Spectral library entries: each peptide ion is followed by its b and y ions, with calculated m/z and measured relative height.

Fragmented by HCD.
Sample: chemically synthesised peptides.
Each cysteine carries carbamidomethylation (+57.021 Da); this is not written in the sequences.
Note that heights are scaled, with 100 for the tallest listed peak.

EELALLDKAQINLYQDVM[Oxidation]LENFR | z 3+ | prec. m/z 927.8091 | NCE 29
175.119	18.46% (y1)
259.092	59.52% (b2)
322.187	20.06% (y2)
372.177	43.43% (b3)
436.230	48.80% (y3)
443.214	53.56% (b4)
520.247	9.95% (y8(2+))
556.298	46.61% (b5)
556.303	46.61% (b10(2+))
565.273	40.11% (y4)
612.845	12.40% (b11(2+))
669.382	37.89% (b6)
669.867	25.76% (b12(2+))
678.357	57.76% (y5)
726.409	20.18% (b13(2+))
784.409	16.63% (b7)
825.392	72.27% (y6)
924.461	49.05% (y7)
935.462	9.22% (y15(2+))
983.541	17.72% (b9)
1039.488	91.80% (y8)
1057.023	23.22% (y17(2+))
1111.599	35.21% (b10)
1113.565	24.79% (y18(2+))
1167.546	100.00% (y9)
1170.107	9.21% (y19(2+))
1205.625	19.95% (y20(2+))
1224.683	22.23% (b11)
1262.167	18.04% (y21(2+))
1330.610	56.84% (y10)
1338.726	18.88% (b12)
1443.694	14.87% (y11)
1557.737	17.37% (y12)

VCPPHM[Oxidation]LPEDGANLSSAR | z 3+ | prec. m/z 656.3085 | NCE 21
175.119	0.56% (y1)
260.106	33.45% (b2)
324.177	0.47% (y6(2+))
333.188	1.03% (y3)
359.696	0.28% (y7(2+))
369.657	0.55% (b6(2+))
388.206	0.25% (y8(2+))
420.220	5.71% (y4)
426.199	2.27% (b7(2+))
445.720	0.71% (y9(2+))
474.725	0.44% (b8(2+))
533.304	2.39% (y5)
539.246	1.08% (b9(2+))
558.768	7.74% (y11(2+))
591.271	0.35% (b5)
596.760	1.67% (b10(2+))
615.310	0.99% (y12(2+))
625.271	1.31% (b11(2+))
647.347	4.52% (y6)
660.789	1.55% (b12(2+))
688.827	0.40% (y13(2+))
717.811	1.81% (b13(2+))
738.306	0.58% (b6)
757.357	2.48% (y14(2+))
774.353	1.64% (b14(2+))
775.406	2.81% (y8)
805.883	1.73% (y15(2+))
817.869	0.30% (b15(2+))
851.390	2.72% (b7)
854.410	100.00% (y16(2+))
890.433	2.07% (y9)
934.425	1.69% (y17(2+))
1019.475	0.66% (y10)
1077.486	0.48% (b9)
1116.528	1.91% (y11)
1192.513	0.38% (b10)

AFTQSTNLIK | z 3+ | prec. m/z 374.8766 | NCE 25
147.113	100.00% (y1)
187.144	5.62% (y3(2+))
244.166	4.10% (y4(2+))
260.197	43.24% (y2)
373.281	27.88% (y3)
750.342	15.91% (b7)
863.426	22.77% (b8)

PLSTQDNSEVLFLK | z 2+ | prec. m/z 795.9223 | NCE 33
147.113	71.78% (y1)
211.144	100.00% (b2)
260.197	72.90% (y2)
298.176	39.01% (b3)
399.224	11.40% (b4)
407.265	38.16% (y3)
520.349	27.42% (y4)
619.418	19.27% (y5)
642.309	12.44% (b6)
647.338	8.11% (y11(2+))
949.535	8.06% (y8)
972.427	12.21% (b9)
1064.562	27.64% (y9)
1071.495	12.15% (b10)
1192.621	21.34% (y10)
1293.668	19.40% (y11)
1380.701	35.52% (y12)

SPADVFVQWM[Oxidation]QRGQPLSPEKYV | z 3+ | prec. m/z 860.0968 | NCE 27
185.092	33.33% (b2)
256.129	12.85% (b3)
281.150	12.39% (y2)
371.156	43.87% (b4)
470.225	37.08% (b5)
617.293	18.68% (b6)
635.340	16.11% (y5)
823.891	14.98% (b14(2+))
867.935	18.24% (y14(2+))
931.965	49.10% (y15(2+))
932.509	36.82% (y8)
972.475	10.94% (b17(2+))
981.499	40.58% (y16(2+))
1055.033	100.00% (y17(2+))
1104.567	39.01% (y18(2+))
1162.081	28.54% (y19(2+))
1197.599	31.79% (y20(2+))

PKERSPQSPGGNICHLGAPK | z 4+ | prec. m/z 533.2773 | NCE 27
147.113	1.34% (y1)
226.155	2.47% (b2)
244.166	4.25% (y2)
311.687	1.35% (y6(2+))
355.198	0.64% (b3)
372.224	1.67% (y4)
391.703	0.57% (y7(2+))
407.545	3.25% (y12(3+))
412.225	2.87% (b7(2+))
448.245	0.66% (y8(2+))
455.741	5.04% (b8(2+))
485.308	1.62% (y5)
505.266	0.71% (y9(2+))
532.778	26.22% (b10(2+))
533.777	100.00% (y10(2+))
549.267	3.37% (b15(3+))
561.289	1.42% (b11(2+))
586.962	0.95% (b16(3+))
605.969	1.26% (b17(3+))
610.814	8.00% (y12(2+))
618.310	4.38% (b12(2+))
629.648	6.41% (b18(3+))
635.651	8.89% (y18(3+))
654.330	2.89% (y13(2+))
674.852	2.46% (b13(2+))
678.350	6.74% (y19(3+))
754.867	1.93% (b14(2+))
782.398	2.24% (y7)

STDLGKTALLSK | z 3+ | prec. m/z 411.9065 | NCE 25
147.113	8.16% (y1)
189.087	20.59% (b2)
234.145	13.75% (y2)
304.114	5.02% (b3)
316.703	0.64% (y6(2+))
347.229	11.47% (y3)
380.750	1.92% (y7(2+))
409.261	19.57% (y8(2+))
417.198	4.88% (b4)
460.313	8.86% (y4)
465.803	35.13% (y9(2+))
523.316	100.00% (y10(2+))
531.350	9.63% (y5)
573.840	32.37% (y11(2+))
632.398	18.59% (y6)
760.493	2.69% (y7)
774.399	1.07% (b8)
817.514	13.72% (y8)
887.483	2.06% (b9)
930.598	0.66% (y9)

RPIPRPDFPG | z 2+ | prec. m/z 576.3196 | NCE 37
173.092	29.57% (y2)
254.161	4.18% (b2)
310.703	3.49% (b5(2+))
320.160	3.21% (y3)
367.245	6.05% (b3)
416.743	100.00% (b7(2+))
464.298	2.27% (b4)
490.277	6.67% (b8(2+))
498.269	1.57% (y9(2+))
532.240	3.59% (y5)
538.804	1.94% (b9(2+))
785.394	14.33% (y7)
898.478	4.03% (y8)
995.531	28.12% (y9)

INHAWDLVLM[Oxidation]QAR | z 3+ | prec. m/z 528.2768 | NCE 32
175.119	16.42% (y1)
246.156	9.50% (y2)
261.129	10.85% (y4(2+))
317.671	24.40% (y5(2+))
365.193	13.73% (b3)
369.172	13.00% (b6(2+))
374.215	23.35% (y3)
425.714	4.75% (b7(2+))
436.230	15.77% (b4)
475.248	3.47% (b8(2+))
521.250	62.84% (y4)
622.310	5.17% (b5)
634.334	100.00% (y5)
733.403	21.56% (y6)
737.337	69.87% (b6)
850.421	65.09% (b7)
949.489	16.31% (b8)

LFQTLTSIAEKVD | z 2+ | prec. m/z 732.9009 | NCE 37
134.045	12.77% (y1)
233.113	16.46% (y2)
261.160	68.31% (b2)
361.208	100.00% (y3)
389.218	40.14% (b3)
490.251	46.66% (y4)
561.288	55.66% (y5)
674.372	16.86% (y6)
761.404	22.68% (y7)
791.430	6.81% (b7)
862.452	35.25% (y8)
975.536	15.76% (y9)
975.551	15.76% (b9)
1076.583	21.06% (y10)
1204.642	8.78% (y11)